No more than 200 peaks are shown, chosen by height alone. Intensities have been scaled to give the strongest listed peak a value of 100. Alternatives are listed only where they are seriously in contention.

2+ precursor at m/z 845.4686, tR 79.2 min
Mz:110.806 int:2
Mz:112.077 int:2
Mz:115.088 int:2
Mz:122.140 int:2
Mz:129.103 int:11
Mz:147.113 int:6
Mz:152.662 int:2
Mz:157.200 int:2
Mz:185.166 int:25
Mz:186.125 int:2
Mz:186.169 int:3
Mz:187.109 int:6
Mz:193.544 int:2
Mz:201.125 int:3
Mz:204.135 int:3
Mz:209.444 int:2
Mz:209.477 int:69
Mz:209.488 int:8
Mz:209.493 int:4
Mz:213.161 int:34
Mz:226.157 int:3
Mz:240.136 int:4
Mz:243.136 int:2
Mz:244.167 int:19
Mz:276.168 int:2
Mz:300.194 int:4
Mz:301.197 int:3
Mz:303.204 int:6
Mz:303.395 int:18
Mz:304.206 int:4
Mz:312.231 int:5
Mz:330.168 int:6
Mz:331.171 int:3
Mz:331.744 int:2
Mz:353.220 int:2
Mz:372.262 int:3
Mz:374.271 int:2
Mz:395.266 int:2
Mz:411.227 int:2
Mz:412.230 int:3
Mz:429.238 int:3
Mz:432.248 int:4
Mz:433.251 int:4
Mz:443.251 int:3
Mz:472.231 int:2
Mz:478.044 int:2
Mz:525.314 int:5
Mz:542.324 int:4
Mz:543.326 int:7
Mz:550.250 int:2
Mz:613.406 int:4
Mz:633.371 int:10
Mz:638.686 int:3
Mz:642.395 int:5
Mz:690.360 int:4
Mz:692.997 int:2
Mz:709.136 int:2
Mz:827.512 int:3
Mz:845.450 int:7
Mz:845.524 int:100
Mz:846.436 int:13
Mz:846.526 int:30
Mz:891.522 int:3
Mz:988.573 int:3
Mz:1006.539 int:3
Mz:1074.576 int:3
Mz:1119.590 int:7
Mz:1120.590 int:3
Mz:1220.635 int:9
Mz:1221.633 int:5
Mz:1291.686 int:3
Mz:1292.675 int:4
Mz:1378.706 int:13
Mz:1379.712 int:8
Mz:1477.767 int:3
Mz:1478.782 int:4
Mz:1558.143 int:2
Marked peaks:
ion	m/z
y1 +K	147.113
y2 +P	244.167
y3 +K	372.262
y6 +GAL	613.406
y10	1119.590
y11 +T	1220.635
y13 +SA	1378.706
y14 +V	1477.767
b2 +LV	213.161
b3 +V	312.231
y1-H2O	129.103
y2-H2O	226.157
a2	185.166
a2 iso1	186.169
y10 iso1	1120.590
y11 iso1	1221.633
y13 iso1	1379.712
y14 iso1	1478.782
First choice: LVVSATNDNYGALKPK
Confidence: high
PTMs: none
Molecular formula: C75H124N20O24
Monoisotopic mass: 1688.9097 Da
Explained intensity: 28%
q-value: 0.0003
Observed mass: 1688.923 Da

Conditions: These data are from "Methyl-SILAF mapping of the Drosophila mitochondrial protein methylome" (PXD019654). Species sampled: Drosophila melanogaster. Proteolysis was carried out with trypsin. Fragmentation by HCD.